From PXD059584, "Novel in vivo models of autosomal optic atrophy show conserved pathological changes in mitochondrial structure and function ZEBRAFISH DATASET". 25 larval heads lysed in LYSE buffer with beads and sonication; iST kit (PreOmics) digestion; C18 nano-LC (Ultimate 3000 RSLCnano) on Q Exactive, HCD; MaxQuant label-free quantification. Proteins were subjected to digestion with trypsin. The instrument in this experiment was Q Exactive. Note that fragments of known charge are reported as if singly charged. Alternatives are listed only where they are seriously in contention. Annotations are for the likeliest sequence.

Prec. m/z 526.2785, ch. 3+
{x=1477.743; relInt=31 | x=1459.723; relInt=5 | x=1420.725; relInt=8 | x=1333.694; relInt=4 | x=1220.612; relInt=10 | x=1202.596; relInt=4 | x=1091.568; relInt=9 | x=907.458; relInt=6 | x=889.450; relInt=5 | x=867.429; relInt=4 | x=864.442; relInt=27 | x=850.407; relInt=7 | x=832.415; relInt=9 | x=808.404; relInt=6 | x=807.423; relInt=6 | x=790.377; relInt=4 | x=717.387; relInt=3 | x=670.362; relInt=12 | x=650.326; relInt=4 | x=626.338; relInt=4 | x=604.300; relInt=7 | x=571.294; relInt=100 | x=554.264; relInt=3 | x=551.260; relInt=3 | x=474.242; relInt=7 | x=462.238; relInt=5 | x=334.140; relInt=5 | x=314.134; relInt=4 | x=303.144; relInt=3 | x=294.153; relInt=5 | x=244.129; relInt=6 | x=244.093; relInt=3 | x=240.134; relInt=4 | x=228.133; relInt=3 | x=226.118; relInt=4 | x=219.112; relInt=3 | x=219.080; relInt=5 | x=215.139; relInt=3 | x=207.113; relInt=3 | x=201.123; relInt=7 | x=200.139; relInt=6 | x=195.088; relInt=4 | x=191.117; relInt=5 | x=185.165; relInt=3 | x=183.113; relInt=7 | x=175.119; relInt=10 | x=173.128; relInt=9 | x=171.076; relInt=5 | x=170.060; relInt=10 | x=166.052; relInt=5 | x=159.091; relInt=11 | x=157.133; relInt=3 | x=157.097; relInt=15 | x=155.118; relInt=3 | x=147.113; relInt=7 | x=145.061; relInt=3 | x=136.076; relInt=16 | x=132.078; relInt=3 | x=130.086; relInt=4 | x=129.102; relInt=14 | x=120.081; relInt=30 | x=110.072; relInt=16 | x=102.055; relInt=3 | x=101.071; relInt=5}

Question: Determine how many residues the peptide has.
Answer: Its length is 16 residues.

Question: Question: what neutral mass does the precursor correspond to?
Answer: It is 1575.814 Da, since (m/z − 1.00728) × 3 gives that value.

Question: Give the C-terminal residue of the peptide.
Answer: Arginine, i.e. R.

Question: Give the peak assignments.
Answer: immonium Q = 101.071 | immonium E = 102.055 | immonium H = 110.072 | a2 = 129.102 | int GS = 145.061 | b2 = 157.097 | int SL-CO = 173.128 | y1 = 175.119 | int SL-H2O = 183.113 | int GH = 195.088 | int NI-CO = 200.139 | int SL = 201.123 | b3-H2O = 226.118 | int NI = 228.133 | int EN = 244.093 | b3 = 244.129 | y5 = 474.242 | y6-NH3 = 554.264 | y6 = 571.294 | y7 = 670.362 | y8 = 807.423 | y9 = 864.442 | b9-H2O = 889.450 | b9 = 907.458 | y11 = 1091.568 | y12-H2O = 1202.596 | y12 = 1220.612 | y13 = 1333.694 | y14 = 1420.725 | y15 = 1477.743

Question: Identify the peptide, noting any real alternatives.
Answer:
1) VGSLENIGHVPGGGQR	0.99

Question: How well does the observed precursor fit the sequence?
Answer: By calculation the m/z is 526.2779, which means an error of +1.2 ppm.

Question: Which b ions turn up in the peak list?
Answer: b2, b3 and b9.